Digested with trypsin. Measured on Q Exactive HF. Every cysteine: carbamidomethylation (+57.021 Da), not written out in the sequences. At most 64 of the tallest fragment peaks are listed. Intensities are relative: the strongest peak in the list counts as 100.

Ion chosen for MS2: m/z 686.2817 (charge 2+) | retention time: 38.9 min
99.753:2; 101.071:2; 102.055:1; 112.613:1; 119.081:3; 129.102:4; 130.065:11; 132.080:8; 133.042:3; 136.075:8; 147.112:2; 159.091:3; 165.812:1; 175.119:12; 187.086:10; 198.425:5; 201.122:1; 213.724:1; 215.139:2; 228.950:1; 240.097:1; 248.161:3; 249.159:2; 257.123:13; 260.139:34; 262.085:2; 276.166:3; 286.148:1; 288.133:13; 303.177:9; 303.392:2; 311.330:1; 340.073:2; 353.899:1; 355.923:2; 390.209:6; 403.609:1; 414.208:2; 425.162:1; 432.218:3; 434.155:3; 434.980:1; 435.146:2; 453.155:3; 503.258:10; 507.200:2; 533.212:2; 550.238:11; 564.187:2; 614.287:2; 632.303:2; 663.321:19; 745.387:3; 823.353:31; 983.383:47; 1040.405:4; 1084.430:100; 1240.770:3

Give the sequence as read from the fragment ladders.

For precursor m/z 686.2817 and charge 2+: neutral mass 1370.549 Da.

y series | from C-terminus | start H2O + H+ (19.018):
y1 175.119: +156.101 = R
y2 276.166: +101.047 = T
y3 390.209: +114.043 = N
y4 550.238: +160.029 = C(+57.02)
y5 663.321: +113.083 = L/I
y6 823.353: +160.032 = C(+57.02)
y7 983.383: +160.030 = C(+57.02)
y8 1084.430: +101.047 = T
Gap between the last y ion and the whole peptide (MH+): 287.13 = a gap (could be M + R, or T + W, in either order)

Combined: <gap 287.13>TCCLCNTR. These steps give only the mass of each gap. L = Leu or Ile.

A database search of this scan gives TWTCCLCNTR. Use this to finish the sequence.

TW accounts for the 287.13 gap (calc. 287.127).
Its calculated mass is 1370.553 Da, and the precursor gives 1370.549.

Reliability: 99%
Ion assignments:
| m/z | ion |
|---|---|
| 133.042 | imm. C(cam) |
| 159.091 | imm. W |
| 175.119 | y1 |
| 260.139 | a2 |
| 262.085 | int TC |
| 276.166 | y2 |
| 288.133 | b2 |
| 390.209 | y3 |
| 434.155 | int CCL |
| 533.212 | y4-NH3 |
| 550.238 | y4 |
| 663.321 | y5 |
| 823.353 | y6 |
| 983.383 | y7 |
| 1084.430 | y8 |